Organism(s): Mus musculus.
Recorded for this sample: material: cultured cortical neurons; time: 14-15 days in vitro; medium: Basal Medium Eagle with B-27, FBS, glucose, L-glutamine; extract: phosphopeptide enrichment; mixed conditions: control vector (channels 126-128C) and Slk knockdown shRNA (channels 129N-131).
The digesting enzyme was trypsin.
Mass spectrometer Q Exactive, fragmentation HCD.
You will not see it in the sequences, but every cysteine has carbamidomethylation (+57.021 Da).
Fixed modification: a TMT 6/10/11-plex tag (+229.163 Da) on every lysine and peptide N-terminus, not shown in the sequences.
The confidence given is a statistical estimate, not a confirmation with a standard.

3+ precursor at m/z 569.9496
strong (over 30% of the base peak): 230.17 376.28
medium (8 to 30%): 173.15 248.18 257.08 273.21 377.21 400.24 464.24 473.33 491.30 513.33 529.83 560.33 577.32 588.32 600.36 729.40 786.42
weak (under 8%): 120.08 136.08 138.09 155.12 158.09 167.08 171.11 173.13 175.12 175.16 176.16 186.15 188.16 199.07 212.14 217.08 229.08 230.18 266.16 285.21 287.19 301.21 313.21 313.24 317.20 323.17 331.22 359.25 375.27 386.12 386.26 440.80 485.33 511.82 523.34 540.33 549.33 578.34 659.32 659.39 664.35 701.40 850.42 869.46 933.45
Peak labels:
230.17	whole tag
359.25	y1-NH3
376.28	y1
377.21	b1
400.24	b2-CH4SO
464.24	b2
491.30	y2
513.33	b3-CH4SO
549.33	a3
560.33	y3-H3PO4
577.32	b3
600.36	b4-CH4SO
659.39	y4-H3PO4
664.35	b4
729.40	b5-CH4SO
786.42	b6-CH4SO
850.42	b6
933.45	b7-H2O
Putative peptide: M[+15.9949]SISEGTVS[+79.9663]DK - uncertain / M[+15.9949]SISEGT[+79.9663]VSDK - outside chance
Protein: Microtubule-associated protein 1B (Map1b, P14873) | Organism: Mus musculus | Observed mass: 1706.827 Da